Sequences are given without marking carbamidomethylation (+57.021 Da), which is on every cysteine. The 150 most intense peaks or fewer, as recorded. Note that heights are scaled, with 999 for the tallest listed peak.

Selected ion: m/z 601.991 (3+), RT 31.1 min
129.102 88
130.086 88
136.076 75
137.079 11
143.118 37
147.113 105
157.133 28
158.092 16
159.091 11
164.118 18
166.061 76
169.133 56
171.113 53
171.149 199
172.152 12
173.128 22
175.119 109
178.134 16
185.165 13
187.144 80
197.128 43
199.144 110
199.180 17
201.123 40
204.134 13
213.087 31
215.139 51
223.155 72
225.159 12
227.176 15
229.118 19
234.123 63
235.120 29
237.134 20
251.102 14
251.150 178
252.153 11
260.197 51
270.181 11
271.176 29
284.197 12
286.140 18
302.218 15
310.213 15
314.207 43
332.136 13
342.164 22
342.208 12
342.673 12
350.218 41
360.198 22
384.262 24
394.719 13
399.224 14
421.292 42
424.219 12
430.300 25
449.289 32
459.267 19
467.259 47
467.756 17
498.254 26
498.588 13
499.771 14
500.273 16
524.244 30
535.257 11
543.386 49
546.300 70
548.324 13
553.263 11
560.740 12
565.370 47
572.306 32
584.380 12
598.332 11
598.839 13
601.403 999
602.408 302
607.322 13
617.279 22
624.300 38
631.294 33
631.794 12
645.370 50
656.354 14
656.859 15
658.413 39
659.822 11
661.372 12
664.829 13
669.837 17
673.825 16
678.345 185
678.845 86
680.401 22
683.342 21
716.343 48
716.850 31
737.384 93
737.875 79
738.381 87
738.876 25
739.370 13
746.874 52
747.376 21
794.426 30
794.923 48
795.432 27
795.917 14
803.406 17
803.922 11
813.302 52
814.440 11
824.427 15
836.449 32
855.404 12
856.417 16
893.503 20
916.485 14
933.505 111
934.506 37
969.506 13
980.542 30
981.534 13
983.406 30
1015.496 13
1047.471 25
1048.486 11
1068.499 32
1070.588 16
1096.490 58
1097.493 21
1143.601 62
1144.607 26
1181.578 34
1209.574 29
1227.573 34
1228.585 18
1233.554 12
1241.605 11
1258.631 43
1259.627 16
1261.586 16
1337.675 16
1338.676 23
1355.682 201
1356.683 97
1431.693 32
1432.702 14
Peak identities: none
Possible peptides: no reliable match
Precursor neutral mass: 1802.951 Da

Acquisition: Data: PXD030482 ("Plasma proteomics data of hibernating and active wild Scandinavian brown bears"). Sampled organism(s): Ursus arctos arctos. Recorded for this sample: material: blood plasma (EDTA); extract: 50K MWCO filter permeate. The peptides result from digestion with trypsin. Acquisition: HCD on Q Exactive HF.